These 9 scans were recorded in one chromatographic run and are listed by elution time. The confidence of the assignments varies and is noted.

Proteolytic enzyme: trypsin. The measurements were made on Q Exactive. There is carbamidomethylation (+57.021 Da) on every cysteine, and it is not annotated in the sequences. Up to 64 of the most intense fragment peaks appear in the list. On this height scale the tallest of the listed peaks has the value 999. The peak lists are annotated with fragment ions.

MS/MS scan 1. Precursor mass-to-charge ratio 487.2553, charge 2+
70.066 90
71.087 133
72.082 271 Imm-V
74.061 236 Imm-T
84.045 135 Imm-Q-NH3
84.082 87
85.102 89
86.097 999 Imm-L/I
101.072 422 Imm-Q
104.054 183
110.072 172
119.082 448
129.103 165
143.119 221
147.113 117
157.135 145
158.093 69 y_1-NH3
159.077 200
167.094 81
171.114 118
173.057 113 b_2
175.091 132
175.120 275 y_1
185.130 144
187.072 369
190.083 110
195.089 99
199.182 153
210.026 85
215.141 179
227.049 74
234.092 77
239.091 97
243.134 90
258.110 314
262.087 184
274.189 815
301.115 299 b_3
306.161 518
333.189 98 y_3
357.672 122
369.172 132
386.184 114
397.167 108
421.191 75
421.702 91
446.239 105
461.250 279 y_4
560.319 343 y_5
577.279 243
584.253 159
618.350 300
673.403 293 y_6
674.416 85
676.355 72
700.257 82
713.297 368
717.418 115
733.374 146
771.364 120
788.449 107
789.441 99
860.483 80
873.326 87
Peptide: DGQLVQTGR 0.90
Probably co-isolated: MAGHMGDVR, charge 2, m/z 487.22; its peaks: 274.189 (y_2); 397.167 (b_4); 446.239 (y_4); 577.279 (y_5); 700.257 (b_7); 771.364 (y_7)

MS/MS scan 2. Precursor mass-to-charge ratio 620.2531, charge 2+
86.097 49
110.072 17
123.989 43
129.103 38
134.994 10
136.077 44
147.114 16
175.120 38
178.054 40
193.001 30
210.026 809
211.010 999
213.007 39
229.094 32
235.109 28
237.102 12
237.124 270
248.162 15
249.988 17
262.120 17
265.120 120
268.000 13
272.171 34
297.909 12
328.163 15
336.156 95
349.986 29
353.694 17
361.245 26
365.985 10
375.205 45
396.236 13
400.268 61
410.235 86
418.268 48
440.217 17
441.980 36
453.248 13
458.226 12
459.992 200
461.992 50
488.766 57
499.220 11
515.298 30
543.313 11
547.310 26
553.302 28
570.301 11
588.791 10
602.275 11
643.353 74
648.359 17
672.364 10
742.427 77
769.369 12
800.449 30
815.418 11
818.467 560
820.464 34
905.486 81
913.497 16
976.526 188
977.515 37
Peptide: no reliable match
Part of the spectrum fits: TYAYVQDKPR, charge 2, m/z 620.82; its peaks: 175.120 (y_1); 265.120 (b_2); 272.171 (y_2); 336.156 (b_3); 400.268 (y_3); 499.220 (b_4); 643.353 (y_5); 905.486 (y_7); 976.526 (y_8)

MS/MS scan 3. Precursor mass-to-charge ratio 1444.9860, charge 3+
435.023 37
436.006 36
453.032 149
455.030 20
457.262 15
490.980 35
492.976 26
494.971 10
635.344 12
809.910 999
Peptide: no peptide assigned

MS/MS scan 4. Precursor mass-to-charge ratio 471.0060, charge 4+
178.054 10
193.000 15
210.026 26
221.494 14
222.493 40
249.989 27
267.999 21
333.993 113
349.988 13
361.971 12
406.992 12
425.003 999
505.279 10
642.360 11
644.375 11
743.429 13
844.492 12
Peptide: no reliable match

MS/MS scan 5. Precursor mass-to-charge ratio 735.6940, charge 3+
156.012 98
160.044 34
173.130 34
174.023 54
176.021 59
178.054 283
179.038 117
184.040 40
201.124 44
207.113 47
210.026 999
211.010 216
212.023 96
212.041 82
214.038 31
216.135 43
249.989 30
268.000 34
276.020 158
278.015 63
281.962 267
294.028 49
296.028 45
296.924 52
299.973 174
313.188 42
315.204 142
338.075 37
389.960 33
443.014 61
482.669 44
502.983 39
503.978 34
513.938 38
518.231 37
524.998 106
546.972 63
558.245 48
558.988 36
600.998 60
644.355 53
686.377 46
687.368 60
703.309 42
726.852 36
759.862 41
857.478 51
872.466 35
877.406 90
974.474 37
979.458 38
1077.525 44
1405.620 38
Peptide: not identified

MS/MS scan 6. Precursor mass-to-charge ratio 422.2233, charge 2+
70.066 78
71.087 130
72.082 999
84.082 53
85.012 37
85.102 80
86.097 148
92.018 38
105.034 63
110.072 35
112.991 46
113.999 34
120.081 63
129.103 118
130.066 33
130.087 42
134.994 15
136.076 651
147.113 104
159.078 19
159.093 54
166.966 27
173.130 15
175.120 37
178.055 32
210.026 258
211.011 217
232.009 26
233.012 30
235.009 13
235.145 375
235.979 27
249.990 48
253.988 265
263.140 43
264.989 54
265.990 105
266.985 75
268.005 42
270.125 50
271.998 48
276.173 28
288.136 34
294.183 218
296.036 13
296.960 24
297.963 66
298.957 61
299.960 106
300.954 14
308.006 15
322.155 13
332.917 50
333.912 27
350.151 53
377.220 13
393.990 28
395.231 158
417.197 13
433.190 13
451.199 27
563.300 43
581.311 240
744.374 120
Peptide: not identified

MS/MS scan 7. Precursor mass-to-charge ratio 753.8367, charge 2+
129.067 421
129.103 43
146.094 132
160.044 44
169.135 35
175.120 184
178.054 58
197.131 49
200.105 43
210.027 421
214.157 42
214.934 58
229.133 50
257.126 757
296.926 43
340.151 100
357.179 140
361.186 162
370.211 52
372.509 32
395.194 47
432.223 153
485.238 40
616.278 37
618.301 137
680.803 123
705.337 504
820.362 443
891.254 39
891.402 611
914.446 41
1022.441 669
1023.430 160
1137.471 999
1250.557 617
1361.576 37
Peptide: none found

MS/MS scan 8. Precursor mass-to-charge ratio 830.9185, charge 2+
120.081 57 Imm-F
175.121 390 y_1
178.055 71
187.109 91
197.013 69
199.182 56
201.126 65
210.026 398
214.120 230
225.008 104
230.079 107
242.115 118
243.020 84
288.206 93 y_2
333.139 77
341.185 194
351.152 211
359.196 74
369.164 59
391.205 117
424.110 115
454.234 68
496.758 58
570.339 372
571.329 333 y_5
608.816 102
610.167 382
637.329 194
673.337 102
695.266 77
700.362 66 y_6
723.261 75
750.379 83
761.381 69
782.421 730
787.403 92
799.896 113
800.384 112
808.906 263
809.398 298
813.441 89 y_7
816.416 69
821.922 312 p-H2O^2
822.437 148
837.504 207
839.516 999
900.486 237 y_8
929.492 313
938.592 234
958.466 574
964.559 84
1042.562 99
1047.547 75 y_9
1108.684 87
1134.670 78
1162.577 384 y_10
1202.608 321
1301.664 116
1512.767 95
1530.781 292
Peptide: AVDNVDFSIEPGEIR 0.45 or AVDNVDFSLEPGEIR 0.45
Mass alone cannot separate the I and L versions.

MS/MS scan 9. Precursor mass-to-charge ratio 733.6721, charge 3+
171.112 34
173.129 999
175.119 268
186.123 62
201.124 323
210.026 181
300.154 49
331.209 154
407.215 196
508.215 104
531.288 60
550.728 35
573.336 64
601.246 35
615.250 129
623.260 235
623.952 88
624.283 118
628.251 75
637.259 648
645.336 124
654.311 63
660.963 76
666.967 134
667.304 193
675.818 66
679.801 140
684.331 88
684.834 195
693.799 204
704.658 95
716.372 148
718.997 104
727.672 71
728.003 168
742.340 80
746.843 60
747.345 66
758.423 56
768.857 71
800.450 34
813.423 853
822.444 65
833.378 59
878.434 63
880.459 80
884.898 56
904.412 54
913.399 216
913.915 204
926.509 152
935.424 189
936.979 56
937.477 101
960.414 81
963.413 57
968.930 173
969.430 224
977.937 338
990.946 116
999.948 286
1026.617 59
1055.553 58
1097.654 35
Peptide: unidentified